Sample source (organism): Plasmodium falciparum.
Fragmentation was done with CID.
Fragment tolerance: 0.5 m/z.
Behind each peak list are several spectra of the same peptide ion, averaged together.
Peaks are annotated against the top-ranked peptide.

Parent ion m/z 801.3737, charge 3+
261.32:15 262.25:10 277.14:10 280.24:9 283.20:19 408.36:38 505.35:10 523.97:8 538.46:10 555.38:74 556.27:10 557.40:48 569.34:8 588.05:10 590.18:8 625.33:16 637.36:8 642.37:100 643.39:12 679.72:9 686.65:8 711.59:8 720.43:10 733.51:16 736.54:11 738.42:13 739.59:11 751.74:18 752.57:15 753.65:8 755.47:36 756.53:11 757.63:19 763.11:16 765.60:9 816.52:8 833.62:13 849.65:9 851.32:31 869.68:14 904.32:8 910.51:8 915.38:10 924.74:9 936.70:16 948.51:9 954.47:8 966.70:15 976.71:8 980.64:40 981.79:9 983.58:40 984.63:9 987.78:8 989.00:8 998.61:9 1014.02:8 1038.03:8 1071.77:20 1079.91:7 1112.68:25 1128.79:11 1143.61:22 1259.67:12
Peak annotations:
261.32  y2 +NK
408.36  y3 +F
555.38  y4 +F
642.37  y5 +S
755.47  y6 +L
869.68  y7 +N
983.58  y8 +N
1112.68  y9 +E
1259.67  y10 +F
637.36  b5
738.42  b6 +T
851.32  b7 +I
980.64  b8 +E
1143.61  b9 +Y
924.74  b15 2+
505.35  b4-H2O
720.43  b6-H2O
1079.91  b18-H3PO4 2+
1071.77  b17 2+ or y17-H2O 2+
1128.79  b18 2+ or y18-H2O 2+
556.27  y4 isotope
643.39  y5 isotope
756.53  y6 isotope
981.79  b8 isotope
984.63  y8 isotope
Peptide: KNS[Phospho]LNTIEYFENNLSFFNK
Posterior probability: 0.80
Other possibilities: KNSLNT[Phospho]IEYFENNLSFFNK (confidence 0.10); KNSLNTIEY[Phospho]FENNLSFFNK (confidence 0.05)
The site of the modification is ambiguous.
Organism: Plasmodium falciparum